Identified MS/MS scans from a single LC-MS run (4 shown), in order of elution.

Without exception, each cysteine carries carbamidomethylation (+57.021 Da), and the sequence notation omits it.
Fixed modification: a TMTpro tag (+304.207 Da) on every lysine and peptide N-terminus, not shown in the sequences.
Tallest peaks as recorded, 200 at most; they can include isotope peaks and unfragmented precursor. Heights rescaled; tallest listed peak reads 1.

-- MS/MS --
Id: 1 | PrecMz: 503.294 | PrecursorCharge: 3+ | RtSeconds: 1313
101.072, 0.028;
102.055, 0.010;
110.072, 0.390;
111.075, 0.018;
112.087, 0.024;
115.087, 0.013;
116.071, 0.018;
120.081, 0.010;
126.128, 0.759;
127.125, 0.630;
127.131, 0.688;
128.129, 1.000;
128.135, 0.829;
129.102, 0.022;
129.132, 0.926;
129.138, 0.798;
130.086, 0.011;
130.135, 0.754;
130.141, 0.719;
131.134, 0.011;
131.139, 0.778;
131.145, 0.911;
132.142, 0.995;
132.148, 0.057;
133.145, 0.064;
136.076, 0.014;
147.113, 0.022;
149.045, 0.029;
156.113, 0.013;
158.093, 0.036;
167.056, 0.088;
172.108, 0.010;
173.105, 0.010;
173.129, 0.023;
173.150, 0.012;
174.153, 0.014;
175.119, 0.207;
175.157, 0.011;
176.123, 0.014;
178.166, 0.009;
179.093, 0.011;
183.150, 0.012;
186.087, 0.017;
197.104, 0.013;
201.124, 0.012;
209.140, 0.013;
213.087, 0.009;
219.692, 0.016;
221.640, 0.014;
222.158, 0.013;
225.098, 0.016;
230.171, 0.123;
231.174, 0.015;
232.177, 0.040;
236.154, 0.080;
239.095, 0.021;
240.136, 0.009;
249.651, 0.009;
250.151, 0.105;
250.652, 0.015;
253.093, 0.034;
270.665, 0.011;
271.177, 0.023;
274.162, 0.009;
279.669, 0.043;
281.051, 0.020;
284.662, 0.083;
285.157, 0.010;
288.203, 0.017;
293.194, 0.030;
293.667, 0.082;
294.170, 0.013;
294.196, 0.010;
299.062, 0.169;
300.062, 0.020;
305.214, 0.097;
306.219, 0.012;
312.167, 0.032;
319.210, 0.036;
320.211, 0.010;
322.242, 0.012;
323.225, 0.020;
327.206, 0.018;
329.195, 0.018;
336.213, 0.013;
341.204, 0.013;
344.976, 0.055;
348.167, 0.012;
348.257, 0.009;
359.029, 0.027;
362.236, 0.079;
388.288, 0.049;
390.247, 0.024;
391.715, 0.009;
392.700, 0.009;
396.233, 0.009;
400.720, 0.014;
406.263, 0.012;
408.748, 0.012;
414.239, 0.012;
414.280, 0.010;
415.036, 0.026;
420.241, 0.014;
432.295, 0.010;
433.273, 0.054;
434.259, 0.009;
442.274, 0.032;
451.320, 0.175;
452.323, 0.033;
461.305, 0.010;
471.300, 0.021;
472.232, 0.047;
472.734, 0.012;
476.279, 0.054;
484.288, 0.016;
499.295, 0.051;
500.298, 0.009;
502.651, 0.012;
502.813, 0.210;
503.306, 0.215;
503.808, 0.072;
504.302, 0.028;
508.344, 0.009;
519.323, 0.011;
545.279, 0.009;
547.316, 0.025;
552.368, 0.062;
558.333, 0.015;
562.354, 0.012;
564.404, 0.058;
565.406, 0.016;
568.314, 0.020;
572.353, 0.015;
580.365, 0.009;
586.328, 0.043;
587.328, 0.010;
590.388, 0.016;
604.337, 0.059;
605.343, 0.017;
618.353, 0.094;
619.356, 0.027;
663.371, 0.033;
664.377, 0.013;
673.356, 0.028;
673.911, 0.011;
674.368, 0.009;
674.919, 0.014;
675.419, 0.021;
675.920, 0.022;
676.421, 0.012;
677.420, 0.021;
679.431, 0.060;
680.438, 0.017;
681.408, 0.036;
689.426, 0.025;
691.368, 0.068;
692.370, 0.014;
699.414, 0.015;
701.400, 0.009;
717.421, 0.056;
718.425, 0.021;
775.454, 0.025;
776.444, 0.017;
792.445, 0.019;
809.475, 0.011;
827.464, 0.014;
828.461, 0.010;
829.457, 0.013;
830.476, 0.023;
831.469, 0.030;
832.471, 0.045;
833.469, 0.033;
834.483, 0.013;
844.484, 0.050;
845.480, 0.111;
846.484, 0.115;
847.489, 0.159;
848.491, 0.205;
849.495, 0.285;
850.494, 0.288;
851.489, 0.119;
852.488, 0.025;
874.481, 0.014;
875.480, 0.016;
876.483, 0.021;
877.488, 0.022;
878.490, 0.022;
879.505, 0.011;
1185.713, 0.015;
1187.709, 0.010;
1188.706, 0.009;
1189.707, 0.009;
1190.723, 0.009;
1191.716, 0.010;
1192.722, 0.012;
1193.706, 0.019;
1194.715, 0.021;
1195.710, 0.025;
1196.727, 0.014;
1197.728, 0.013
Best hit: GHSLQETK
Posterior probability: 0.99
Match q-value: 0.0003
Order not shown by the fragments: none
Ion assignments:
- Imm-Q, 101.072
- Imm-E, 102.055
- Imm-H, 110.072
- Imm-H 13C, 111.075
- reporter, 126.128
- reporter, 127.125
- reporter, 127.131
- reporter, 128.129
- reporter, 128.135
- reporter, 129.132
- reporter, 129.138
- reporter, 130.135
- reporter, 130.141
- reporter, 131.134
- reporter, 131.139
- reporter, 131.145
- reporter, 132.142
- reporter, 132.148
- reporter, 133.145
- b(2)++, 250.151
- b(2)++ 13C, 250.652
- b(3)-H2O++, 284.662
- b(3)++, 293.667
- b(3)++ 13C, 294.170
- intact tag, 305.214
- intact tag 13C, 306.219
- b(1), 362.236
- y(4)-H2O++, 396.233
- b(5)++, 414.239
- y(1), 451.320
- y(1) 13C, 452.323
- a(2), 471.300
- b(2), 499.295
- b(2) 13C, 500.298
- y(2), 552.368
- a(3), 558.333
- b(3)-H2O, 568.314
- b(3), 586.328
- b(3) 13C, 587.328
- y(3), 681.408
- b(4), 699.414
- y(4)-NH3, 792.445
- y(4), 809.475
- b(5), 827.464
- b(5) 13C, 828.461
Likely co-fragmented peptide: GNAGSHDLK, charge 3, m/z 502.96; its peaks: b(2) 476.279, b(3) 547.316, y(2) 564.404, b(4) 604.337, y(3) 679.431, b(5) 691.368

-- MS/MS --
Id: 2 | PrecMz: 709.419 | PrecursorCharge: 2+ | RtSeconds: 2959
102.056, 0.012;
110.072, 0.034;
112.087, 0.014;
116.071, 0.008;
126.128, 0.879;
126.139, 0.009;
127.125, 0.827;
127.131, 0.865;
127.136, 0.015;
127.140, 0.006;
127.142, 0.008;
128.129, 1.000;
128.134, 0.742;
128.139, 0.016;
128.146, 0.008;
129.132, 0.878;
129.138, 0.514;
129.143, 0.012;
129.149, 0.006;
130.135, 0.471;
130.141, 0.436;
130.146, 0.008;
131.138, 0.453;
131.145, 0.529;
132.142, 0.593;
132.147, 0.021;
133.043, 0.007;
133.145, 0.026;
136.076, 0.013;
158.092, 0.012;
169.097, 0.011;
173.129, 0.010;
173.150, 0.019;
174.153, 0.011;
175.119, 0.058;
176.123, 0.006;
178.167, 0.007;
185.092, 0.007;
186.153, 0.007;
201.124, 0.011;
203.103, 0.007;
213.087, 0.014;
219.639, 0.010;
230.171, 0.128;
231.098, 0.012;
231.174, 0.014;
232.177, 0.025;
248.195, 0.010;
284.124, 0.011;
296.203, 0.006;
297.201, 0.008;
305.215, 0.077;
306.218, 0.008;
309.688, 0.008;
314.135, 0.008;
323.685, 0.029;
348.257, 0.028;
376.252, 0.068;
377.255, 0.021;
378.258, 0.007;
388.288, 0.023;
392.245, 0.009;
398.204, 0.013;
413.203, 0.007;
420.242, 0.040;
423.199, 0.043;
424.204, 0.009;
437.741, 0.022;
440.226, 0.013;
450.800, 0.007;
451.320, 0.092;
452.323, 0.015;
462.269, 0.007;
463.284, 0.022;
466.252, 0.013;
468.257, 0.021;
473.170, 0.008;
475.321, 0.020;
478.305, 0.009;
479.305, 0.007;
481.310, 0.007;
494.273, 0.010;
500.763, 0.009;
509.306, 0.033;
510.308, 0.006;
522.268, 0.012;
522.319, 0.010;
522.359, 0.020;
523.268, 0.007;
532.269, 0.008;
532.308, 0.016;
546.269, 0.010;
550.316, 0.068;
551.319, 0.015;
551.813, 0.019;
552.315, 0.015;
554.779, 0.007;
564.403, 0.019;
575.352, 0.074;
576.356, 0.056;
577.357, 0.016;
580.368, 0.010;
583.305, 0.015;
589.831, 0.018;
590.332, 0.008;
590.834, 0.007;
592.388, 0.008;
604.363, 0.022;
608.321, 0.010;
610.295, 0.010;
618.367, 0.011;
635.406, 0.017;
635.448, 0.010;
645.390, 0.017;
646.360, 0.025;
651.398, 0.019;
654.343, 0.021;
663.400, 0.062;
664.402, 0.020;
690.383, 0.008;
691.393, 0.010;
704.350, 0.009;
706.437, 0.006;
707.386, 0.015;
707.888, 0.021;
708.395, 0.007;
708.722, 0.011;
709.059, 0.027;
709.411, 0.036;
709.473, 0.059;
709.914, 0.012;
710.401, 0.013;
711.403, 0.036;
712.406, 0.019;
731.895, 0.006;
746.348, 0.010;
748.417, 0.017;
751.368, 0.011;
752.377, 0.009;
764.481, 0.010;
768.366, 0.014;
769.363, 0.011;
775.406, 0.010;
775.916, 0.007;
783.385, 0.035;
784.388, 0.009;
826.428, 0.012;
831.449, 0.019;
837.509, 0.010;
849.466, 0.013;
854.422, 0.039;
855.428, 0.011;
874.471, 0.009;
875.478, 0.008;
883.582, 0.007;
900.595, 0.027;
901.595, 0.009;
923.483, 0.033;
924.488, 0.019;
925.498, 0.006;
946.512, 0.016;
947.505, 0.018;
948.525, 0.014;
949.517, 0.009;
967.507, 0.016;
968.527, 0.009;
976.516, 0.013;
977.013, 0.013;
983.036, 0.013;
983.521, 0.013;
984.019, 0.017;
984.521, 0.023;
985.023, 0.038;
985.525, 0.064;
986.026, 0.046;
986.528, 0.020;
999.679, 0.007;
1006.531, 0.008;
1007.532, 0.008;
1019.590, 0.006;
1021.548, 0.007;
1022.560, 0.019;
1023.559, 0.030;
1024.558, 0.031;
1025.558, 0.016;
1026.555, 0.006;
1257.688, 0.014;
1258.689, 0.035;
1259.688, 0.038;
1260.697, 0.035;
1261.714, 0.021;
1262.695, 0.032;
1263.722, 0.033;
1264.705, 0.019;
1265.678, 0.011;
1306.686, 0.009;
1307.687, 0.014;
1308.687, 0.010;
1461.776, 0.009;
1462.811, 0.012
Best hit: DYAEAIK
Posterior probability: 0.90
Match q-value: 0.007
Order not shown by the fragments: none
Ion assignments:
- Imm-E, 102.056
- reporter, 126.128
- reporter, 127.125
- reporter, 127.131
- reporter, 127.136
- reporter, 127.140
- reporter, 128.129
- reporter, 128.134
- reporter, 128.139
- reporter, 129.132
- reporter, 129.138
- reporter, 129.143
- reporter, 130.135
- reporter, 130.141
- reporter, 130.146
- reporter, 131.138
- reporter, 131.145
- reporter, 132.142
- reporter, 132.147
- reporter, 133.145
- Imm-Y, 136.076
- intact tag, 305.215
- intact tag 13C, 306.218
- a(1), 392.245
- b(1), 420.242
- y(1), 451.320
- y(1) 13C, 452.323
- y(2), 564.403
- b(2), 583.305
- y(3), 635.448
- b(3), 654.343
- precursor++, 709.411
- precursor++ 13C, 709.914
- y(4), 764.481
- b(4), 783.385
- b(4) 13C, 784.388
- a(5), 826.428
- b(5), 854.422
- b(5) 13C, 855.428
- b(6), 967.507
Likely co-fragmented peptide: SSETEKYDLSSIR, charge 3, m/z 708.39; its peaks: y(1) 175.119, y(4) 462.269, y(5) 575.352, b(3) 608.321, y(6) 690.383

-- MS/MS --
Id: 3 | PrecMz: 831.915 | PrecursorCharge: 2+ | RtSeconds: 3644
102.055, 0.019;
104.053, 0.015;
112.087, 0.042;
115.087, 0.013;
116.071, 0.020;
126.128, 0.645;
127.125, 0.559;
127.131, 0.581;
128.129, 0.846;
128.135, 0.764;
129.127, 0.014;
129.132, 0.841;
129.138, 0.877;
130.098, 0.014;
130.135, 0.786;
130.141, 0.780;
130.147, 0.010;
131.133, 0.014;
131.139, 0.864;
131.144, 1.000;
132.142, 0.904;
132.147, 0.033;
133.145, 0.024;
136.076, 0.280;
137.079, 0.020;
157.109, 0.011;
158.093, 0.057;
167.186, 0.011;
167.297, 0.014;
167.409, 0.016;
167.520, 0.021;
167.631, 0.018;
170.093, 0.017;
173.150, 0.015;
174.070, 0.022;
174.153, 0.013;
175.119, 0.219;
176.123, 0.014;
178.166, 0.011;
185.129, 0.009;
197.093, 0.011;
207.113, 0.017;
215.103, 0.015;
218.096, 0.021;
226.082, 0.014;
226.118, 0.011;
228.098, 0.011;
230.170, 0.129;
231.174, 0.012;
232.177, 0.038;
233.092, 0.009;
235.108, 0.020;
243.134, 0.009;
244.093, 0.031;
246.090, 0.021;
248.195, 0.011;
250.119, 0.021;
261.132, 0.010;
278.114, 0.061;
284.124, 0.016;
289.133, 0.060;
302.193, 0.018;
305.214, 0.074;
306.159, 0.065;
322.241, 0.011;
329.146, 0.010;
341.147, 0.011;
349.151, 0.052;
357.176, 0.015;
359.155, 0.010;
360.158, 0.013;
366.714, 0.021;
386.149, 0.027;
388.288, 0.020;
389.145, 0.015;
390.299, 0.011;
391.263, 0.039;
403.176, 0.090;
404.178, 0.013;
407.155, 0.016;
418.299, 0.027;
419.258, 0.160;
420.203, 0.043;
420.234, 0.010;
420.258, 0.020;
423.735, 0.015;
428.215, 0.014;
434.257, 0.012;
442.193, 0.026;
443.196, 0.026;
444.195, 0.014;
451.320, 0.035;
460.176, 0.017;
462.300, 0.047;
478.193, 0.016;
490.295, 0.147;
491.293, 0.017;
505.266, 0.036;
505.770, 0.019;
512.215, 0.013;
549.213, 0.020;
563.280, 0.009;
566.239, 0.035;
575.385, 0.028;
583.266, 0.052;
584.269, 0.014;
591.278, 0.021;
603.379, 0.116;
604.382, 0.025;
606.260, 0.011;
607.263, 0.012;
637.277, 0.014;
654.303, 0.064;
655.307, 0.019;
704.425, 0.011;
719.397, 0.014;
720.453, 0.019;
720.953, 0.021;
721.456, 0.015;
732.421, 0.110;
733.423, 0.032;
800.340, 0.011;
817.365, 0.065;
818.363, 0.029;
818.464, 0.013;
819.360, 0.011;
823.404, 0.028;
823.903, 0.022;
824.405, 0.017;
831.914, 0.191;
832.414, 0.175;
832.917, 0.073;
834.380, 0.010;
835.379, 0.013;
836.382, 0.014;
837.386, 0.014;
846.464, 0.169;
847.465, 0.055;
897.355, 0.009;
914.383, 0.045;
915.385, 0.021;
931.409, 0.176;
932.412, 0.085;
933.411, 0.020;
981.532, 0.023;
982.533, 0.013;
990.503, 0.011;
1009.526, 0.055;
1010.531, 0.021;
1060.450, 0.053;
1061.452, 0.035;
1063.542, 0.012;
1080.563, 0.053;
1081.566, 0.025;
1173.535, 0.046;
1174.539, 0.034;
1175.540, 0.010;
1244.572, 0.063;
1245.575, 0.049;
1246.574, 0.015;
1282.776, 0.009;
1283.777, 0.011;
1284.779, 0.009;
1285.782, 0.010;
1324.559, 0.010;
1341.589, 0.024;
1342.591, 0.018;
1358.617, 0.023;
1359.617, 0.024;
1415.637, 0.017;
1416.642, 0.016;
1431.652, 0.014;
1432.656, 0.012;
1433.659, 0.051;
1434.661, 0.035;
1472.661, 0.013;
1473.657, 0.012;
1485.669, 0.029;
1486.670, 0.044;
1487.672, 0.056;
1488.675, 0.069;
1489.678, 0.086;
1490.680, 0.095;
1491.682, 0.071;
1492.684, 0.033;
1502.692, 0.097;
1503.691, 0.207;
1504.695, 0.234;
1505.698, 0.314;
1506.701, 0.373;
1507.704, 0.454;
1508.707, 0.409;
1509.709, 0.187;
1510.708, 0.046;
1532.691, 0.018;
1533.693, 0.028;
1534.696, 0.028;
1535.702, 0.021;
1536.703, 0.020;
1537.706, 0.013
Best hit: NALENYAYNMR
Posterior probability: 0.99
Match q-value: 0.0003
Order not shown by the fragments: none
Ion assignments:
- Imm-E, 102.055
- Imm-M, 104.053
- Imm-R-NH3, 112.087
- reporter, 126.128
- reporter, 127.125
- reporter, 127.131
- reporter, 128.129
- reporter, 128.135
- reporter, 129.127
- reporter, 129.132
- reporter, 129.138
- reporter, 130.135
- reporter, 130.141
- reporter, 130.147
- reporter, 131.133
- reporter, 131.139
- reporter, 131.144
- reporter, 132.142
- reporter, 132.147
- reporter, 133.145
- Imm-Y, 136.076
- Imm-Y 13C, 137.079
- y(1)-H2O, 157.109
- y(1)-NH3, 158.093
- y(1), 175.119
- y(1) 13C, 176.123
- int AL, 185.129
- int YA-CO, 207.113
- int NM-CO, 218.096
- int EN-H2O, 226.082
- int YA, 235.108
- int LE, 243.134
- int EN, 244.093
- int NM, 246.090
- int NY-CO, 250.119
- int NY, 278.114
- y(2)-NH3, 289.133
- intact tag, 305.214
- y(2), 306.159
- int NYA, 349.151
- int LEN, 357.176
- int ENY-H2O, 389.145
- a(1), 391.263
- y(3)-NH3, 403.176
- y(3)-NH3 13C, 404.178
- int ENY, 407.155
- b(1), 419.258
- y(3), 420.203
- b(1) 13C, 420.258
- int ALEN, 428.215
- a(2), 462.300
- int ENYA, 478.193
- b(2), 490.295
- int NYAY, 512.215
- y(4)-NH3, 566.239
- a(3), 575.385
- y(4), 583.266
- y(4) 13C, 584.269
- b(3), 603.379
- b(3) 13C, 604.382
- y(5)-NH3, 637.277
- y(5), 654.303
- y(5) 13C, 655.307
- a(4), 704.425
- b(4), 732.421
- b(4) 13C, 733.423
- y(6)-NH3, 800.340
- y(6), 817.365
- y(6) 13C, 818.363
- a(5), 818.464
- y(6) 13C2, 819.360
- precursor-NH3++, 823.404
- precursor-NH3++ 13C, 823.903
- precursor-NH3++ 13C2, 824.405
- precursor++, 831.914
- precursor++ 13C, 832.414
- precursor++ 13C2, 832.917
- b(5), 846.464
- b(5) 13C, 847.465
- y(7)-NH3, 914.383
- y(7)-NH3 13C, 915.385
- y(7), 931.409
- y(7) 13C, 932.412
- y(7) 13C2, 933.411
- a(6), 981.532
- a(6) 13C, 982.533
- b(6), 1009.526
- b(6) 13C, 1010.531
- y(8), 1060.450
- y(8) 13C, 1061.452
- b(7)-NH3, 1063.542
- b(7), 1080.563
- b(7) 13C, 1081.566
- y(9), 1173.535
- y(9) 13C, 1174.539
- y(9) 13C2, 1175.540
- y(10), 1244.572
- y(10) 13C, 1245.575
- y(10) 13C2, 1246.574

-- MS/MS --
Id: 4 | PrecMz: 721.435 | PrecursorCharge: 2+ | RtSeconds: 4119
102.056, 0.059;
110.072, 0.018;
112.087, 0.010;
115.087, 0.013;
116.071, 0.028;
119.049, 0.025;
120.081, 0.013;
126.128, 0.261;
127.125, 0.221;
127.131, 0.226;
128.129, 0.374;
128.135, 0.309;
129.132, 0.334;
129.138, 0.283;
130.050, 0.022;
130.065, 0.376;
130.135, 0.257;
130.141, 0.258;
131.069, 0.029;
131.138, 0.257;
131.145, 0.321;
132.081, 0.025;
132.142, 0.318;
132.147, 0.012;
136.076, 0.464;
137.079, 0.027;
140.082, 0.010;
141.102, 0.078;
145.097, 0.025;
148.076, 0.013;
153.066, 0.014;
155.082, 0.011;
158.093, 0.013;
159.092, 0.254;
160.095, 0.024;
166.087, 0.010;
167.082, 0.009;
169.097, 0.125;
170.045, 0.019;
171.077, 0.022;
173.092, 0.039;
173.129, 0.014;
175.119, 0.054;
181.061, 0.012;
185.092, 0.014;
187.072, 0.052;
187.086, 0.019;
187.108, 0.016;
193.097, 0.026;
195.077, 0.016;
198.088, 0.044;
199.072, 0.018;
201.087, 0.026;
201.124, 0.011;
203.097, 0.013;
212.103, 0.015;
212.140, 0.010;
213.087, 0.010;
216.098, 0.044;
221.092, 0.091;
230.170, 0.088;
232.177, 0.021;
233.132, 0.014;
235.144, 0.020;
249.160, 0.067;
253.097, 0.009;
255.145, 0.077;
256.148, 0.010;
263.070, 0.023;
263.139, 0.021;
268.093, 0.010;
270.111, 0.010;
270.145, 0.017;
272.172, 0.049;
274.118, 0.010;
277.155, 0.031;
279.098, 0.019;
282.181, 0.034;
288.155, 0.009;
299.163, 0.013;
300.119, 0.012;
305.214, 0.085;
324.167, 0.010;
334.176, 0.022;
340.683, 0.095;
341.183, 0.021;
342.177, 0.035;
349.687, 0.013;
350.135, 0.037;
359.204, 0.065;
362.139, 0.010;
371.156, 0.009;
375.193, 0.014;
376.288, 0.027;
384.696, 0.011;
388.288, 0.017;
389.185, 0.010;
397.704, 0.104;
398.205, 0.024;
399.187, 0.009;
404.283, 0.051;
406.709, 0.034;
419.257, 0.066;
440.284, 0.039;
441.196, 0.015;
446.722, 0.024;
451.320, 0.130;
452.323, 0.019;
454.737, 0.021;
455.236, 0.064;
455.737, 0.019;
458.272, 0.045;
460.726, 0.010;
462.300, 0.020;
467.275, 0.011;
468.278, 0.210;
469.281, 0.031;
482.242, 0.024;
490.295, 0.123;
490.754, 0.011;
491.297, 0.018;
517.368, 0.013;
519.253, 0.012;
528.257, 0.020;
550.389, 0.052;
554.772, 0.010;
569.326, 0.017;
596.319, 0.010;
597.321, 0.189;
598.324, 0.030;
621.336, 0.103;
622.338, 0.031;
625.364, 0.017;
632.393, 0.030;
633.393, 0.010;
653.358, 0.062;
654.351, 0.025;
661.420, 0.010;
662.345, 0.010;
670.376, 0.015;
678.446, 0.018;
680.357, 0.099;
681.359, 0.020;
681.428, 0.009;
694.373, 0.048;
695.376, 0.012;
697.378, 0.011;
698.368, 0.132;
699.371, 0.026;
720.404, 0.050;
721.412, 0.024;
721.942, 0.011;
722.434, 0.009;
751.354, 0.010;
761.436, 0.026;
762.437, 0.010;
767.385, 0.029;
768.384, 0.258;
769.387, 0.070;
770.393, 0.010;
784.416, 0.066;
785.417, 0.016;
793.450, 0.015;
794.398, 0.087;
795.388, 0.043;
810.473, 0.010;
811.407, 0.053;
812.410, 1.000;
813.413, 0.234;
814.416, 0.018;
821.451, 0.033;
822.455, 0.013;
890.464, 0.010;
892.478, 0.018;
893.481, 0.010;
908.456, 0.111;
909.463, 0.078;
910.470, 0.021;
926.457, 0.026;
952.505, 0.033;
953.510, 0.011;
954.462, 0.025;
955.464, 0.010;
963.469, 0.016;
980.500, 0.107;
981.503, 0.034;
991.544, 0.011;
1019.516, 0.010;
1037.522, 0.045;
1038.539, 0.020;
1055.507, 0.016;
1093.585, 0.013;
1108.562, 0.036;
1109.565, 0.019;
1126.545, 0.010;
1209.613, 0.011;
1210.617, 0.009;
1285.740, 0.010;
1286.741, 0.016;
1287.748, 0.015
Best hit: VLDEMVK
Posterior probability: 0.90
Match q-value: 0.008
Order not shown by the fragments: none
Ion assignments:
- Imm-E, 102.056
- reporter, 126.128
- reporter, 127.125
- reporter, 127.131
- reporter, 128.129
- reporter, 128.135
- reporter, 129.132
- reporter, 129.138
- reporter, 130.135
- reporter, 130.141
- reporter, 131.138
- reporter, 131.145
- reporter, 132.142
- reporter, 132.147
- intact tag, 305.214
- a(1), 376.288
- b(1), 404.283
- y(1), 451.320
- y(1) 13C, 452.323
- y(5)-NH3++, 454.737
- b(2), 517.368
- y(2), 550.389
- b(3), 632.393
- b(3) 13C, 633.393
- y(3), 681.428
- b(4), 761.436
- b(4) 13C, 762.437
- y(4)-NH3, 793.450
- y(4), 810.473
- b(5), 892.478
- b(5) 13C, 893.481
- b(6), 991.544
Likely co-fragmented peptide: YPEVDM(+15.99)AVM(+15.99)IQVK, charge 3, m/z 721.73; its peaks: y(3) 678.446, b(3) 694.373, b(6) 1055.507, b(7) 1126.545

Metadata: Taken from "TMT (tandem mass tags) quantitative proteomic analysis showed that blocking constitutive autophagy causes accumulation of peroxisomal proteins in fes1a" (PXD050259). organism=Arabidopsis thaliana. Sample conditions: material: seedlings; medium: MS solid medium. Cleavage enzyme: trypsin. How were the spectra acquired? On Q Exactive HF, using HCD.